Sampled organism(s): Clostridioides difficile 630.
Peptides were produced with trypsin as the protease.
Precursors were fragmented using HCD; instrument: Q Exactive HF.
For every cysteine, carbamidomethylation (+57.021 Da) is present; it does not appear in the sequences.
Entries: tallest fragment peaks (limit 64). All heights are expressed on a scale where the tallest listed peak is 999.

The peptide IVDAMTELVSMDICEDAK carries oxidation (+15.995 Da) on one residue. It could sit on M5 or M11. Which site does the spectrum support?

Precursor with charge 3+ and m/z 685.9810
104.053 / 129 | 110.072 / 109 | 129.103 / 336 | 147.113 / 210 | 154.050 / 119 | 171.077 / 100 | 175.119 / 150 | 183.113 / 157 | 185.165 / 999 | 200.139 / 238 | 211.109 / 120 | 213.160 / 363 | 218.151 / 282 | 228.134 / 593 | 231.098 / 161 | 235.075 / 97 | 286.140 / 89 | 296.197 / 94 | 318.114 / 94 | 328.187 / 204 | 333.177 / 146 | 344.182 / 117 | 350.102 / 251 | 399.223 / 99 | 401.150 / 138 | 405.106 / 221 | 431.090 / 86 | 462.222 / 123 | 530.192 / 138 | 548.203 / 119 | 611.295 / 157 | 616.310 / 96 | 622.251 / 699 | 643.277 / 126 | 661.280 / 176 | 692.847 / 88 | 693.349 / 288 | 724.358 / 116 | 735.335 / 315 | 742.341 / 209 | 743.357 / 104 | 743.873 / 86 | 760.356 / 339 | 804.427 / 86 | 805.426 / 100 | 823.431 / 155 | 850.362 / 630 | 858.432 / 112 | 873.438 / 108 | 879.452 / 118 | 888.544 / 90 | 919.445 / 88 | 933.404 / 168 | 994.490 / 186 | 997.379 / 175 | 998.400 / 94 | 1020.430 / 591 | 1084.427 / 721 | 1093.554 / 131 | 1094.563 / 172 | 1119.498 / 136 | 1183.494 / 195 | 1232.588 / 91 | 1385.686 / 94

The modification sits at M11, so the peptide is IVDAMTELVSM[Oxidation]DICEDAK. Looking at b7 at 760.356, y9 at 1084.427 and y10 at 1183.494, the match is with M11, not with M5.

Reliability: almost certain, 99%
Assigned peaks: 104.053: immonium M | 129.103: y1-H2O | 147.113: y1 | 185.165: a2 | 200.139: y2-H2O | 213.160: b2 | 218.151: y2 | 231.098: int(TE) | 235.075: int(SM[Oxidation]) | 286.140: int(VDA) | 318.114: int(DAM) | 328.187: b3 | 333.177: y3 | 344.182: int(TEL) | 350.102: int(SM[Oxidation]D) | 399.223: b4 | 405.106: int(CED) | 462.222: y4 | 622.251: y5 | 735.335: y6 | 742.341: b7-H2O | 760.356: b7 | 850.362: y7 | 873.438: b8 | 933.404: y8-CH4SO | 1020.430: y9-CH4SO | 1084.427: y9 | 1119.498: y10-CH4SO | 1183.494: y10 | 1232.588: y11-CH4SO